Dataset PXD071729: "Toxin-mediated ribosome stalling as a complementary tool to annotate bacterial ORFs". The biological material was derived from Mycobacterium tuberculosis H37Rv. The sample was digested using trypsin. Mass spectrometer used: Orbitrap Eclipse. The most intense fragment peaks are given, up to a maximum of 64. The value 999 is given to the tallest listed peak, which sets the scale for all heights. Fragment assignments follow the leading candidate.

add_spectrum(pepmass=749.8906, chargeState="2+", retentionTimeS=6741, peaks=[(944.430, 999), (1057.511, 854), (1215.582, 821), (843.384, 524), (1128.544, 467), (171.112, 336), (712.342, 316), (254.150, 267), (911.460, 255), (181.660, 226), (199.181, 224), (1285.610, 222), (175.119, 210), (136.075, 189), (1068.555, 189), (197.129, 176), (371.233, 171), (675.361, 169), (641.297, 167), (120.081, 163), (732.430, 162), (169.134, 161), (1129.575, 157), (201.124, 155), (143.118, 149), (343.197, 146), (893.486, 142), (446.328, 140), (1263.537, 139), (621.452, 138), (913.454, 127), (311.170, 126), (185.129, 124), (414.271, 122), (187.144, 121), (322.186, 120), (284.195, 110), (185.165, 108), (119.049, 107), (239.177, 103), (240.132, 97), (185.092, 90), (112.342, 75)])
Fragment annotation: 120.08 is immonium F, 143.12 is a(2), 171.11 is b(2), 175.12 is y(1), 185.13 is int. AL, 201.12 is int. LS, 284.20 is b(3), 322.19 is y(2), 343.20 is int. ALSA, 371.23 is b(4), 641.30 is y(4), 712.34 is y(5), 843.38 is y(6), 944.43 is y(7), 1057.51 is y(8), 1128.54 is y(9), 1215.58 is y(10)
Shortlist:
1. VALSALTMAEW[Trp->Kynurenin]FR - 0.85
2. anything else - 0.15
Molecular formula: C68H107N17O19S | Explained intensity: 59% | Bonds covered: 10 of 12 | Residues the ladder does not order: V1-A2, E10-W11